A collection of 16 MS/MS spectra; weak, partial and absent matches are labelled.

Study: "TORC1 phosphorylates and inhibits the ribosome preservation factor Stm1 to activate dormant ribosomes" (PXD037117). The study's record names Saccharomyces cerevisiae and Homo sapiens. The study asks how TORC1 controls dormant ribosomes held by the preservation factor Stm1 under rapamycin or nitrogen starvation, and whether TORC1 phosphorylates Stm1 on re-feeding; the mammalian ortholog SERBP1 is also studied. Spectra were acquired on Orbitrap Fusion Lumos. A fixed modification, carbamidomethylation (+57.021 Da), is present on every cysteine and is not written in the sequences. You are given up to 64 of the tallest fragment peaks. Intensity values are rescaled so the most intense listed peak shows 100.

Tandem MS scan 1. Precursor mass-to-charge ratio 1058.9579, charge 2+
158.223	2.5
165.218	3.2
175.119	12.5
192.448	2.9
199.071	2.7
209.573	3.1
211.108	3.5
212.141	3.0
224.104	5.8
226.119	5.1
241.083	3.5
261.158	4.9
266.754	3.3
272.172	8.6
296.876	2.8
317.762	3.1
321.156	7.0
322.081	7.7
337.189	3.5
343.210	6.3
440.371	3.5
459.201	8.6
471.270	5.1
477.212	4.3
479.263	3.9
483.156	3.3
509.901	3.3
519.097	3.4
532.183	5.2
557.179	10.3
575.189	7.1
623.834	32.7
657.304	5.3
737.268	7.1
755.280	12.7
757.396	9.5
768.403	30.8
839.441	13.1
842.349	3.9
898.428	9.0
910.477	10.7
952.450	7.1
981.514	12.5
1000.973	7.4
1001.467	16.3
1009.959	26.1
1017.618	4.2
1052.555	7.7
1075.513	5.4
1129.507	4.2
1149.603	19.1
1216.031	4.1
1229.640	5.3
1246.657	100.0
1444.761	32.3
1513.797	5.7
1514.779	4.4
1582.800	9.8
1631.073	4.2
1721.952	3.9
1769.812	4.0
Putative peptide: GPS(ph)PSS(ph)PTPPAAAAPAEQAPR
Match confidence: firm
Measured neutral mass: 2115.901 Da
Peak assignments:
m/z 175.119: y1
m/z 224.104: b3-H3PO4
m/z 272.172: y2
m/z 321.156: b4-H3PO4
m/z 322.081: b3
m/z 337.189: internal-PPAA
m/z 343.210: y3
m/z 471.270: y4
m/z 479.263: internal-PPAAAA
m/z 519.097: internal-S(ph)PSS(ph)
m/z 575.189: b6-H3PO4
m/z 623.834: y13++
m/z 757.396: y16-H3PO4++
m/z 768.403: y7
m/z 839.441: y8
m/z 898.428: y18++
m/z 910.477: y9
m/z 981.514: y10
m/z 1052.555: y11
m/z 1149.603: y12
m/z 1229.640: y13-NH3
m/z 1246.657: y13
m/z 1444.761: y15

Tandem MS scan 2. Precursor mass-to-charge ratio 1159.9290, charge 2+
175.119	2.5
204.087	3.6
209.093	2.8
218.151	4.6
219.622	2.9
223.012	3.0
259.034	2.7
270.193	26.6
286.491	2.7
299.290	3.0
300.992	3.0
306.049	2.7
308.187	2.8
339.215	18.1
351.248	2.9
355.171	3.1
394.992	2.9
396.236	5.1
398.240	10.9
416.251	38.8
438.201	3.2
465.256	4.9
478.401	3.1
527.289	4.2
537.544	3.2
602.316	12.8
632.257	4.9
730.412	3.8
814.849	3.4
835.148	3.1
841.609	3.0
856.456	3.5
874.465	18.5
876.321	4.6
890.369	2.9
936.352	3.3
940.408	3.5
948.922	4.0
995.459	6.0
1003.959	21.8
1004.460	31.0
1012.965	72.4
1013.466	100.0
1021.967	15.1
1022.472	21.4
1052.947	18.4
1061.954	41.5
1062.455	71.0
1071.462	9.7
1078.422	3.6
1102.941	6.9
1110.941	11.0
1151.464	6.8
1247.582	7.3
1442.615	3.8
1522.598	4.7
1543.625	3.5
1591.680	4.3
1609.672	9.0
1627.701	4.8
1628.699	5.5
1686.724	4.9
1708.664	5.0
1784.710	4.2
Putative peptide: none found
Measured neutral mass: 2317.843 Da

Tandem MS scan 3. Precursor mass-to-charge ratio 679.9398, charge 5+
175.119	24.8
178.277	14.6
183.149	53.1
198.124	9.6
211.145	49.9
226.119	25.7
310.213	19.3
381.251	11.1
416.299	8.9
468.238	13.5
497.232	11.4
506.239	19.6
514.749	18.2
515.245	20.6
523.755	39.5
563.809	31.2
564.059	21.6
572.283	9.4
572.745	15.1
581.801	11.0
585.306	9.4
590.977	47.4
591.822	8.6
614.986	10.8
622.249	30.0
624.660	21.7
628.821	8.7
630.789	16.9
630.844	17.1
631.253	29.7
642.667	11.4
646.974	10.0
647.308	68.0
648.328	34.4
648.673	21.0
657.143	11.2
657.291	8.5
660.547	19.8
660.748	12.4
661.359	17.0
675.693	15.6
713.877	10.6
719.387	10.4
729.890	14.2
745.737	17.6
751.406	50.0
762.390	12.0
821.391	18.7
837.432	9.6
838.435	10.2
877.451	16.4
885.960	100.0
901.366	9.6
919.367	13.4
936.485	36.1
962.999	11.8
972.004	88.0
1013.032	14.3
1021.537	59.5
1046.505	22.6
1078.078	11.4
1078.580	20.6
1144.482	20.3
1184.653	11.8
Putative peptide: no confident match
Measured neutral mass: 3394.663 Da

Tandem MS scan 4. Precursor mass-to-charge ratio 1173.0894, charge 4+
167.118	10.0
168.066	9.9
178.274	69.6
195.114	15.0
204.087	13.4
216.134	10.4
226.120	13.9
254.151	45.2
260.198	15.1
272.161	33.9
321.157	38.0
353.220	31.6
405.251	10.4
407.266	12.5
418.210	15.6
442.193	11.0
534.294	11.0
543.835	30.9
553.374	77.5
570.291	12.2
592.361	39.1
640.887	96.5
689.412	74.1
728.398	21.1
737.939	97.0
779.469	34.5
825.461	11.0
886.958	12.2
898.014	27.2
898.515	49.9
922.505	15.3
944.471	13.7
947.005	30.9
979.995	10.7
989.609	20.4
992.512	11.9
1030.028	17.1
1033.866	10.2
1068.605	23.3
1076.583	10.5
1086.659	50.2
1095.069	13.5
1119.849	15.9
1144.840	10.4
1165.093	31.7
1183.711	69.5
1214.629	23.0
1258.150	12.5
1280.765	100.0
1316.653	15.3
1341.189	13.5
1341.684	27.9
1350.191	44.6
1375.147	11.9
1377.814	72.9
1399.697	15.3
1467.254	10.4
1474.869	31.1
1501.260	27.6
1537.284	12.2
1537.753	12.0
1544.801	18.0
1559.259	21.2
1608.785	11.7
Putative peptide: unknown
Measured neutral mass: 4688.328 Da

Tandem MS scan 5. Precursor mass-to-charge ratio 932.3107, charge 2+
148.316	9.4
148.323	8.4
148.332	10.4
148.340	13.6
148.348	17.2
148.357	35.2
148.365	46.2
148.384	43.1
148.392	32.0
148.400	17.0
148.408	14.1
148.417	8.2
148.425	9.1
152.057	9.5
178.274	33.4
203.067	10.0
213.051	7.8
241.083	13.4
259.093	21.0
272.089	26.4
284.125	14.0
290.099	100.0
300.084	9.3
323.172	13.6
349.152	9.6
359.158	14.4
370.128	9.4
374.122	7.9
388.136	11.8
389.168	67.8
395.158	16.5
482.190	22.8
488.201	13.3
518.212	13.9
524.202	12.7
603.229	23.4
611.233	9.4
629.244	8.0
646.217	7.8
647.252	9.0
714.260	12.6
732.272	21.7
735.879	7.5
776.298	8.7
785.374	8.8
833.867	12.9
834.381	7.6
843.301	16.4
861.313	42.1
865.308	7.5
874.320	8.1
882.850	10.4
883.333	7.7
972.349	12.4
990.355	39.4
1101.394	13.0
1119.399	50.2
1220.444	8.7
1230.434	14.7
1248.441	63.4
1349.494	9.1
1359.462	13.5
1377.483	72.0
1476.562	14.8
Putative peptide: KDDEDEEEEEEVS(ph)DS
Match confidence: good
Could also be: KDDEDEEEEEEVSDS(ph), speculative
Too few site-determining ions to place the modification firmly.
Measured neutral mass: 1862.607 Da
Peak assignments (first sequence):
m/z 203.067: y2-H2O
m/z 241.083: internal-EE-H2O
m/z 259.093: internal-EE
m/z 290.099: y3-H3PO4
m/z 359.158: b3
m/z 370.128: internal-EEE-H2O
m/z 374.122: internal-EDE
m/z 388.136: internal-EEE
m/z 389.168: y4-H3PO4
m/z 488.201: b4
m/z 518.212: y5-H3PO4
m/z 603.229: b5
m/z 647.252: y6-H3PO4
m/z 714.260: b6-H2O
m/z 732.272: b6
m/z 776.298: y7-H3PO4
m/z 843.301: b7-H2O
m/z 861.313: b7
m/z 883.333: p-H3PO4++
m/z 972.349: b8-H2O
m/z 990.355: b8
m/z 1101.394: b9-H2O
m/z 1119.399: b9
m/z 1220.444: a10
m/z 1230.434: b10-H2O
m/z 1248.441: b10
m/z 1349.494: a11
m/z 1359.462: b11-H2O
m/z 1377.483: b11
m/z 1476.562: b12

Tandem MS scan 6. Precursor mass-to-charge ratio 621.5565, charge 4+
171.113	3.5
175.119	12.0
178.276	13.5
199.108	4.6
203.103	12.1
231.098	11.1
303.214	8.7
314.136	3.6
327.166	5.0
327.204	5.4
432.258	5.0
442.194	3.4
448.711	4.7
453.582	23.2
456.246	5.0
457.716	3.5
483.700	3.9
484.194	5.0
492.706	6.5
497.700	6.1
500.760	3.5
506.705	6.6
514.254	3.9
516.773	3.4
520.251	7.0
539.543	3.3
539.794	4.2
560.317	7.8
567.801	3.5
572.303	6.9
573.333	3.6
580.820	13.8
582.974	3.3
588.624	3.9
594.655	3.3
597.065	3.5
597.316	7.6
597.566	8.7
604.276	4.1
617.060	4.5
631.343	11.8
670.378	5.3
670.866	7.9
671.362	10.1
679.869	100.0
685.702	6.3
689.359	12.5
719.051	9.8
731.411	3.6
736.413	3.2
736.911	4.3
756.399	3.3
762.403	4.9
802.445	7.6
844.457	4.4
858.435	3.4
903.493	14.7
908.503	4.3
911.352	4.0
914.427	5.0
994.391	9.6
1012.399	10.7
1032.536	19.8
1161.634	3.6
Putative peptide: TET(ph)QEKNTLPTKETIEQEKR
Match confidence: good
Could also be: T(ph)ETQEKNTLPTKETIEQEKR, speculative
Too few site-determining ions to place the modification firmly.
Measured neutral mass: 2482.197 Da
Peak assignments (first sequence):
m/z 171.113: internal-PT-CO
m/z 175.119: y1
m/z 199.108: internal-PT
m/z 203.103: a2
m/z 231.098: b2
m/z 303.214: y2
m/z 314.136: b3-H3PO4
m/z 327.204: internal-PTK
m/z 432.258: y3
m/z 442.194: b4-H3PO4
m/z 453.582: y11+++
m/z 456.246: internal-PTKE
m/z 457.716: b8-H3PO4++
m/z 497.700: b8-H2O++
m/z 506.705: b8++
m/z 514.254: b9-H3PO4++
m/z 516.773: y8++
m/z 560.317: y4
m/z 572.303: y9-NH3++
m/z 580.820: y9++
m/z 597.065: p-H3PO4++++
m/z 597.316: p-H3PO4++++ isotope
m/z 597.566: p-H3PO4++++ 2nd isotope
m/z 617.060: p-H2O++++
m/z 631.343: y10++
m/z 670.378: internal-PTKETI
m/z 670.866: y11-H2O++
m/z 671.362: y11-H2O++ isotope
m/z 679.869: y11++
m/z 689.359: y5
m/z 736.413: y12++
m/z 736.911: y12++ isotope
m/z 802.445: y6
m/z 903.493: y7
m/z 911.352: b7
m/z 914.427: b8-H3PO4
m/z 994.391: b8-H2O
m/z 1012.399: b8
m/z 1032.536: y8

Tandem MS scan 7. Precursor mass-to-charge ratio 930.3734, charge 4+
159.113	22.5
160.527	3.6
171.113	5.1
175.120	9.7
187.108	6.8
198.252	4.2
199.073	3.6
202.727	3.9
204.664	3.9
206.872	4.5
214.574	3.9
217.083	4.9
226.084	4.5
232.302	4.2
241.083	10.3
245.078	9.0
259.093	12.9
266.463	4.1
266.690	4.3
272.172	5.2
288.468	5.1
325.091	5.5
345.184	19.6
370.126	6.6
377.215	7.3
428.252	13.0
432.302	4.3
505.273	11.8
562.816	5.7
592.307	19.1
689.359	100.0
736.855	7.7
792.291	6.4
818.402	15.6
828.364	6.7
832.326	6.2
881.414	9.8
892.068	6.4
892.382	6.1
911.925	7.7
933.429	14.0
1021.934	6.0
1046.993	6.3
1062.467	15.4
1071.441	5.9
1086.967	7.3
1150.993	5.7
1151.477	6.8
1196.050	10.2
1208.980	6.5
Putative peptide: no peptide assigned
Measured neutral mass: 3717.464 Da

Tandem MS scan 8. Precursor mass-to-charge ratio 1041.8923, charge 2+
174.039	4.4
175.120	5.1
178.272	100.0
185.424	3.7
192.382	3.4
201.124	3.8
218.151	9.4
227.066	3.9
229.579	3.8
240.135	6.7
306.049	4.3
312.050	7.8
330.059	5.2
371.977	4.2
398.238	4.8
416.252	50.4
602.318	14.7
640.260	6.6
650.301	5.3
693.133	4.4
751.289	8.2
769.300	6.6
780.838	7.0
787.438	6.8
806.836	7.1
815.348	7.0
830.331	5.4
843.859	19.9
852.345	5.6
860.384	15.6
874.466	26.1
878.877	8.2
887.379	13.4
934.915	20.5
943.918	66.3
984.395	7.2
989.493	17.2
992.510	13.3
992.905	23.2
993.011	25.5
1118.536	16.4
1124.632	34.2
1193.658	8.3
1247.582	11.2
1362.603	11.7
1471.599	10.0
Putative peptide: LSGS(ph)S(ph)EDEEDSGKGEPTAK
Match confidence: fair
Could also be: LS(ph)GSS(ph)EDEEDSGKGEPTAK, speculative; LS(ph)GS(ph)SEDEEDSGKGEPTAK, speculative
Too few site-determining ions to place the modification firmly.
Measured neutral mass: 2081.770 Da
Peak assignments (first sequence):
m/z 201.124: b2
m/z 218.151: y2
m/z 240.135: b3-H2O
m/z 398.238: y4-H2O
m/z 416.252: y4
m/z 602.318: y6
m/z 780.838: y15-H3PO4++
m/z 787.438: y8
m/z 874.466: y9
m/z 989.493: y10
m/z 992.905: p-H3PO4++
m/z 1118.536: y11
m/z 1247.582: y12
m/z 1362.603: y13

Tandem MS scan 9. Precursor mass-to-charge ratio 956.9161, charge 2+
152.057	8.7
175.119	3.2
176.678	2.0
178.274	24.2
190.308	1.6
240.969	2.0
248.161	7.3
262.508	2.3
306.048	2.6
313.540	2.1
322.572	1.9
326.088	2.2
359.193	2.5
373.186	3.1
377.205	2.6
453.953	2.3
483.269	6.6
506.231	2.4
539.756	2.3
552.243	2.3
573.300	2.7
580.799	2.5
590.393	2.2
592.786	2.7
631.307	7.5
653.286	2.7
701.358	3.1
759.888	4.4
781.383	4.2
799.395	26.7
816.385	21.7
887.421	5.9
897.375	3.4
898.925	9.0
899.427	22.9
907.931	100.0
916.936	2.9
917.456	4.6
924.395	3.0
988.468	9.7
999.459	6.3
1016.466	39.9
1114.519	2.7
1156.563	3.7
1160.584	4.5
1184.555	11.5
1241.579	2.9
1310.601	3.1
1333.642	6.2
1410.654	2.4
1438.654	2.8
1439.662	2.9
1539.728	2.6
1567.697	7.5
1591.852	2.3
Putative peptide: RSELSQDAEPAGS(ph)QETK
Match confidence: firm
Measured neutral mass: 1911.818 Da
Peak assignments:
m/z 248.161: y2
m/z 359.193: y3-H2O
m/z 373.186: b3
m/z 377.205: y3
m/z 573.300: b5
m/z 592.786: b11++
m/z 631.307: y6-H3PO4
m/z 701.358: b6
m/z 799.395: y8-H3PO4
m/z 816.385: b7
m/z 887.421: b8
m/z 897.375: y8
m/z 907.931: p-H3PO4++
m/z 988.468: a9
m/z 1016.466: b9
m/z 1156.563: a11
m/z 1184.555: b11
m/z 1241.579: b12
m/z 1310.601: b13-H3PO4
m/z 1438.654: b14-H3PO4
m/z 1439.662: b14-H3PO4 isotope
m/z 1567.697: b15-H3PO4

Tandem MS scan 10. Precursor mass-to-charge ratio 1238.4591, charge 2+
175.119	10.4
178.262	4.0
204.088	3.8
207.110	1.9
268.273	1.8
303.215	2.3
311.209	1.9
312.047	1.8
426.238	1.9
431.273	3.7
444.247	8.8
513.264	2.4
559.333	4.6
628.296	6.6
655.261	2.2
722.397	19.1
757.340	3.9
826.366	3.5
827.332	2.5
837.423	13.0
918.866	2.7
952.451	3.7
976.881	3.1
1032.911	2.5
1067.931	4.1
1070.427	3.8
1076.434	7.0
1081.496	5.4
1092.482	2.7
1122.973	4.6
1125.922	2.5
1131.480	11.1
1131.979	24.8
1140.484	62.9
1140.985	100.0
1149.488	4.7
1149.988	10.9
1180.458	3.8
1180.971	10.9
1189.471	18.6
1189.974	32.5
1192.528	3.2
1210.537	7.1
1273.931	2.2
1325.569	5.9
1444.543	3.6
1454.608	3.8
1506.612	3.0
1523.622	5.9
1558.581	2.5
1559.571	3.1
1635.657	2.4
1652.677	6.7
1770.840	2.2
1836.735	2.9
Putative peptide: KSLDS(ph)DES(ph)EDEEDDYQQKR
Match confidence: fair
Could also be: KS(ph)LDSDES(ph)EDEEDDYQQKR, speculative
Too few site-determining ions to place the modification firmly.
Measured neutral mass: 2474.904 Da
Peak assignments (first sequence):
m/z 175.119: y1
m/z 303.215: y2
m/z 311.209: b3-H2O
m/z 426.238: b4-H2O
m/z 431.273: y3
m/z 444.247: b4
m/z 513.264: b5-H3PO4
m/z 559.333: y4
m/z 628.296: b6-H3PO4
m/z 722.397: y5
m/z 757.340: b7-H3PO4
m/z 837.423: y6
m/z 952.451: y7
m/z 1081.496: y8
m/z 1189.471: p-H3PO4++
m/z 1189.974: p-H3PO4++ isotope
m/z 1192.528: y9-H2O
m/z 1210.537: y9
m/z 1325.569: y10
m/z 1454.608: y11
m/z 1523.622: y12-H3PO4
m/z 1652.677: y13-H3PO4

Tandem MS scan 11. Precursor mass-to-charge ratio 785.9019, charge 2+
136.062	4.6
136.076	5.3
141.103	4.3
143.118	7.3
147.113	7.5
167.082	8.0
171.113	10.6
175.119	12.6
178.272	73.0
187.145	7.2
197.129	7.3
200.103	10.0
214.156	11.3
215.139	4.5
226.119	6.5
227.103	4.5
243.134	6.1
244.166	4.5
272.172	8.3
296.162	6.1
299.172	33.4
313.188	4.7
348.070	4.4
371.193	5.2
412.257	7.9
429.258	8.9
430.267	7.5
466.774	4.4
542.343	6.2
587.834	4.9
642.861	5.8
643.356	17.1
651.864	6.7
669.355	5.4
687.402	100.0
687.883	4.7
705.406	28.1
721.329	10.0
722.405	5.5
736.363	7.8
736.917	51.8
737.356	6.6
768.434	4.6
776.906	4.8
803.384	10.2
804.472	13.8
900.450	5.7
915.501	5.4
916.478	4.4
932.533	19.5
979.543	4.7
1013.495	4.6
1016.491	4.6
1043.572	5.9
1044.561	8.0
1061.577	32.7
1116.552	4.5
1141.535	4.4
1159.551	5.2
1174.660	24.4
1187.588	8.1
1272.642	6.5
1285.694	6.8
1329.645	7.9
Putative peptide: VAQLEQVYIRGS(ph)K
Match confidence: firm
Measured neutral mass: 1569.789 Da
Peak assignments:
m/z 136.076: imm(Y)
m/z 143.118: a2
m/z 147.113: y1
m/z 171.113: b2
m/z 200.103: internal-AQ
m/z 215.139: internal-LE-CO
m/z 243.134: internal-LE
m/z 299.172: b3
m/z 313.188: internal-AQL
m/z 371.193: internal-QLE
m/z 412.257: b4
m/z 429.258: y4-H3PO4
m/z 466.774: y8-H3PO4++
m/z 542.343: y5-H3PO4
m/z 587.834: y10-H3PO4++
m/z 651.864: y11-H3PO4++
m/z 669.355: b6
m/z 705.406: y6-H3PO4
m/z 736.363: y12++
m/z 736.917: p-H3PO4++
m/z 768.434: b7
m/z 776.906: p-H2O++
m/z 803.384: y6
m/z 804.472: y7-H3PO4
m/z 932.533: y8-H3PO4
m/z 1013.495: y8-NH3
m/z 1061.577: y9-H3PO4
m/z 1141.535: y9-H2O
m/z 1159.551: y9
m/z 1174.660: y10-H3PO4
m/z 1272.642: y10

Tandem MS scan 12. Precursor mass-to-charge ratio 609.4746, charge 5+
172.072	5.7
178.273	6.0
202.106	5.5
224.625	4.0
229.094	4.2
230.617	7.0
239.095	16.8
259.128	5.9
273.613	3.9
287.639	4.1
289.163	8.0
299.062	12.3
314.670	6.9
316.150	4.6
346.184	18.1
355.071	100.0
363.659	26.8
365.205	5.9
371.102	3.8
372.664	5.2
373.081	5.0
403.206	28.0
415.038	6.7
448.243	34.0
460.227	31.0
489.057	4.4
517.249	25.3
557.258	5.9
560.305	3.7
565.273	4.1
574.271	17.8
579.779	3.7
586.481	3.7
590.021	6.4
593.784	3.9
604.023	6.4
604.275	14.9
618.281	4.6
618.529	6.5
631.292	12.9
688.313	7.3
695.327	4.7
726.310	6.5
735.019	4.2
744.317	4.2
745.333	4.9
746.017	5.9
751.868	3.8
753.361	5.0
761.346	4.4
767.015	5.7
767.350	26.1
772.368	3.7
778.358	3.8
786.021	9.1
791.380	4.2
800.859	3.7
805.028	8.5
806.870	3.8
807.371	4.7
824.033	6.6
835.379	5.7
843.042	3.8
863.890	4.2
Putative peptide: unidentified
Measured neutral mass: 3042.337 Da

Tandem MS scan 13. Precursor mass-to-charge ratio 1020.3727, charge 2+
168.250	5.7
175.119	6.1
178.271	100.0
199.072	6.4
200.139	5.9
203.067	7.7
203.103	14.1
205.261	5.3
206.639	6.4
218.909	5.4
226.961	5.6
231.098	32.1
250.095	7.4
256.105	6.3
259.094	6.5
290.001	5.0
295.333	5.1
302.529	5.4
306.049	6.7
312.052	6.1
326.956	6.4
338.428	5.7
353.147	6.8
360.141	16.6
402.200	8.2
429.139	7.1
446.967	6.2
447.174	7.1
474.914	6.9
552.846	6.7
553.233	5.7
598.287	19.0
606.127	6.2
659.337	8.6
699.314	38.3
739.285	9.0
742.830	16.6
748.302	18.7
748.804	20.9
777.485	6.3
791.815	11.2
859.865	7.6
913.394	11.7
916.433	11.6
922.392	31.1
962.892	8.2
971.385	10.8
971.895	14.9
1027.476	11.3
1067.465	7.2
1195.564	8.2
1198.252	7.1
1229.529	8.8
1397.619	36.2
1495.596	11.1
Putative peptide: unknown
Measured neutral mass: 2038.731 Da

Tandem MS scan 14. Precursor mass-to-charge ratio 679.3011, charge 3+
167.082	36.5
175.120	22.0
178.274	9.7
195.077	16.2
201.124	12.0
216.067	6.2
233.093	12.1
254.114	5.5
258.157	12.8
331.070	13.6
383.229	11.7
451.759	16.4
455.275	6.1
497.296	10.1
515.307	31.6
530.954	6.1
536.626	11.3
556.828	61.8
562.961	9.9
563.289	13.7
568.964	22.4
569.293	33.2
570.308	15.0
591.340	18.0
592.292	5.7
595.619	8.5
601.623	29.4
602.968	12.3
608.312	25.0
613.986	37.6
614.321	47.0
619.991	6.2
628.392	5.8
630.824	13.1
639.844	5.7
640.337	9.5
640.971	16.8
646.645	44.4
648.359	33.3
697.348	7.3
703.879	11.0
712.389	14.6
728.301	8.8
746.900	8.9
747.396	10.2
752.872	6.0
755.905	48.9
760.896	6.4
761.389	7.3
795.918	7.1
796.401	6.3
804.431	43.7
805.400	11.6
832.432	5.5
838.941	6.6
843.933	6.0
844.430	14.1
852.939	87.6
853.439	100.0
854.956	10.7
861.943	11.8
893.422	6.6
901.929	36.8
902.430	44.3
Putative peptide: YS(ph)PSQNS(ph)PIHHIPSRR
Match confidence: firm
Measured neutral mass: 2034.881 Da
Peak assignments:
m/z 175.120: y1
m/z 233.093: b2-H3PO4
m/z 258.157: y4++
m/z 331.070: b2
m/z 383.229: y6++
m/z 451.759: y7++
m/z 497.296: y4-H2O
m/z 515.307: y4
m/z 556.828: y9++
m/z 591.340: y10-H3PO4++
m/z 628.392: y5
m/z 646.645: p-H3PO4+++
m/z 648.359: y11-H3PO4++
m/z 697.348: y11++
m/z 712.389: y12-H3PO4++
m/z 752.872: y12-NH3++
m/z 755.905: y13-H3PO4++
m/z 804.431: y14-H3PO4++

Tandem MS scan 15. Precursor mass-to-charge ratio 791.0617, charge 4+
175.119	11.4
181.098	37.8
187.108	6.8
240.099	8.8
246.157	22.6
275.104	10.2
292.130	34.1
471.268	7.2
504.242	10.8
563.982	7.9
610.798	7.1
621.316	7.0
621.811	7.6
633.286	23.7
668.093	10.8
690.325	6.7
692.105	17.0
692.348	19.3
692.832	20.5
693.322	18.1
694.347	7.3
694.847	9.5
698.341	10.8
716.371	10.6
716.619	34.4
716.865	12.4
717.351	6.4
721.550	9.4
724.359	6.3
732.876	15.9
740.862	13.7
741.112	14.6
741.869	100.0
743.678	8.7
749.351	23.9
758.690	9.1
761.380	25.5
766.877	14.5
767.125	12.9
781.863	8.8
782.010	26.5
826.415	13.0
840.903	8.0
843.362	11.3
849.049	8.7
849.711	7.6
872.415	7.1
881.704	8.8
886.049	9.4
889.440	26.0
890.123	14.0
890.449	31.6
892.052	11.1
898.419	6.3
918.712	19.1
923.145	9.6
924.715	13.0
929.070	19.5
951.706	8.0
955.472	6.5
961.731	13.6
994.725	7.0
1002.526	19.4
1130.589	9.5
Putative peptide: unidentified
Measured neutral mass: 3160.218 Da

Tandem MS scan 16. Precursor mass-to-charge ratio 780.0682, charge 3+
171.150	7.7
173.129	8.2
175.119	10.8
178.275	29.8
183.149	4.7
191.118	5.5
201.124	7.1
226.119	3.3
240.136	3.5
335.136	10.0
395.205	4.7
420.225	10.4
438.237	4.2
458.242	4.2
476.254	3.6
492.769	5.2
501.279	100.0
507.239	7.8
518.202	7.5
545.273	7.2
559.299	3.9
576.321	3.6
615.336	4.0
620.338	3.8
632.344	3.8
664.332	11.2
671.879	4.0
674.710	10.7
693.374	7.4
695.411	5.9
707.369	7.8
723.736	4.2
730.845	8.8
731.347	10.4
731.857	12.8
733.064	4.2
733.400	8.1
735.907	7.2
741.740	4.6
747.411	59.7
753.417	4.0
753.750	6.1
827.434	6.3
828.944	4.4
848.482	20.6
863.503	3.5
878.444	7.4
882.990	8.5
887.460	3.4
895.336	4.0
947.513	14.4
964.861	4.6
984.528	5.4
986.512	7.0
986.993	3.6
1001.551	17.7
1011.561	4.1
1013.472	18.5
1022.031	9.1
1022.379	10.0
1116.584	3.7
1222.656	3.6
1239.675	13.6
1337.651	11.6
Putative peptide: AFKES(ph)PKQILDPAASVTGSRR
Match confidence: firm
Measured neutral mass: 2337.183 Da
Peak assignments:
m/z 173.129: internal-VT-CO
m/z 175.119: y1
m/z 191.118: a2
m/z 201.124: internal-VT
m/z 240.136: internal-PAA
m/z 458.242: b4-H2O
m/z 476.254: b4
m/z 492.769: y10-NH3++
m/z 501.279: y10++
m/z 545.273: b5-H3PO4
m/z 559.299: y5-NH3
m/z 576.321: y5
m/z 615.336: y12++
m/z 620.338: b11-H3PO4++
m/z 671.879: y13++
m/z 695.411: internal-PKQILD
m/z 707.369: y19+++
m/z 735.907: y14++
m/z 747.411: p-H3PO4+++
m/z 848.482: y16++
m/z 882.990: y17-H3PO4++
m/z 947.513: y18-H3PO4++
m/z 984.528: y10-NH3
m/z 1001.551: y10
m/z 1011.561: b9-H3PO4
m/z 1116.584: y11
m/z 1239.675: b11-H3PO4
m/z 1337.651: b11